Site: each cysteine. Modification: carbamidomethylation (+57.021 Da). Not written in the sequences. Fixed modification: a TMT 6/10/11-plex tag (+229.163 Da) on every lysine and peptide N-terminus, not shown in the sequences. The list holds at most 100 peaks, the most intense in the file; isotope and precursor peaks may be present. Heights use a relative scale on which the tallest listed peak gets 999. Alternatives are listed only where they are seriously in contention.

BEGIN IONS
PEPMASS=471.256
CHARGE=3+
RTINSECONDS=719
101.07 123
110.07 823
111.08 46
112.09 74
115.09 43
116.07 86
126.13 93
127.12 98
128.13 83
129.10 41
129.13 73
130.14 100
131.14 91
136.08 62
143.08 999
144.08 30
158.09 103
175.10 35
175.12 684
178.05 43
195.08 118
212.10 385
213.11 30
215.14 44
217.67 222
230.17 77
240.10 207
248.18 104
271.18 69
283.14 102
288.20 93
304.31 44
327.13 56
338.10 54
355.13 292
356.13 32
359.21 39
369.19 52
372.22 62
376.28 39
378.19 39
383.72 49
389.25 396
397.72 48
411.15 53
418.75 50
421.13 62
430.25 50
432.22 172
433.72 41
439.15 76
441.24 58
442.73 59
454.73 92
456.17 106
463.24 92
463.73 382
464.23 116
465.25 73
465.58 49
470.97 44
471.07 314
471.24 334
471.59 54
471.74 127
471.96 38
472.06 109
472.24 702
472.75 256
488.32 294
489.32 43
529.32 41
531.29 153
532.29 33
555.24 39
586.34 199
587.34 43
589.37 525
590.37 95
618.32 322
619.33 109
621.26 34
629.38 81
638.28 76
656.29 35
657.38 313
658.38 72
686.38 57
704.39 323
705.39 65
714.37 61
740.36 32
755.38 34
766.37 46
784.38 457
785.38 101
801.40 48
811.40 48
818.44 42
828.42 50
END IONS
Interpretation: EAVGAHSVAADR - 0.99
Calculated monoisotopic mass: 1410.7418 Da
Matched intensity: 31%
Bond coverage: 9 of 11
Protein: Crystallin beta-gamma domain containing 3 (Crybg3, M0RDY6)
Residues: 690-701
Taxon: Rattus norvegicus
Measured neutral mass: 1410.746 Da
Fragment ions:
* 110.07 = imm. H
* 111.08 = imm. H isotope
* 112.09 = imm. R-17
* 126.13 = tag reporter
* 127.12 = tag reporter
* 128.13 = tag reporter
* 129.13 = tag reporter
* 130.14 = tag reporter
* 131.14 = tag reporter
* 158.09 = y1-17
* 175.12 = y1
* 230.17 = whole tag
* 359.21 = b1
* 369.19 = y7-18^2
* 378.19 = y7^2
* 397.72 = b6^2
* 430.25 = b2
* 432.22 = y4
* 441.24 = b7^2
* 465.25 = precursor-18^3
* 465.58 = precursor-18^3 isotope
* 529.32 = b3
* 531.29 = y5
* 532.29 = y5 isotope
* 586.34 = b4
* 587.34 = b4 isotope
* 618.32 = y6
* 619.33 = y6 isotope
* 629.38 = a5
* 657.38 = b5
* 755.38 = y7

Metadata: Sample from Rattus norvegicus. Sample conditions: material: adenohypophysis; multiplexed conditions: negative control and GnRH (gonadorelin) treated. Proteins were digested with trypsin. Mass spectrometer Q Exactive HF, fragmentation HCD.